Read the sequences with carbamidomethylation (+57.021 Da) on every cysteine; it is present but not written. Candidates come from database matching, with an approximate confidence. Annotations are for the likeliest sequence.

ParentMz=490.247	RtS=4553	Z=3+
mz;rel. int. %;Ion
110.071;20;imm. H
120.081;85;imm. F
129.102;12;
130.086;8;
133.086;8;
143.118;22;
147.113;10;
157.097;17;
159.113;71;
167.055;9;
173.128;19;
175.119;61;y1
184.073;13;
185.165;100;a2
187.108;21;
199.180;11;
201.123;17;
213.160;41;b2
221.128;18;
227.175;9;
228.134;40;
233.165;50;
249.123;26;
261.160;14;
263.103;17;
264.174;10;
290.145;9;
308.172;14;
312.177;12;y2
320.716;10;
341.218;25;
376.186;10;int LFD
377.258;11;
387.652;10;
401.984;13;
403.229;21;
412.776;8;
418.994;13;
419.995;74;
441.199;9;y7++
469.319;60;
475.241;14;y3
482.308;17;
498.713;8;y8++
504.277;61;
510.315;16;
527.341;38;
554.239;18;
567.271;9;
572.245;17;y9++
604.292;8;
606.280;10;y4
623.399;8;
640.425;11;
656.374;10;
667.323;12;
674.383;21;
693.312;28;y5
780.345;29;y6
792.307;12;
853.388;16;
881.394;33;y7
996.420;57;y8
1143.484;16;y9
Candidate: VILFDTSSMYHR
Assignment confidence: 99%
Bonds covered: 10 of 11; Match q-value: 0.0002; Organism: Phaffia rhodozyma; Residues the ladder does not order: V1-I2

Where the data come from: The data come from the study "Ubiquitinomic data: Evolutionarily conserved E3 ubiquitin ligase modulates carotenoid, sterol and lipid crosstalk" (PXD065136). The sample comes from Phaffia rhodozyma. The sample: strain: CBS 6938; material: cells; time: 12 h culture; extract: K-ε-GG ubiquitin remnant peptide enrichment. Proteolysis was carried out with trypsin. The mass spectrometer used was Q Exactive HF-X, with HCD as the fragmentation method.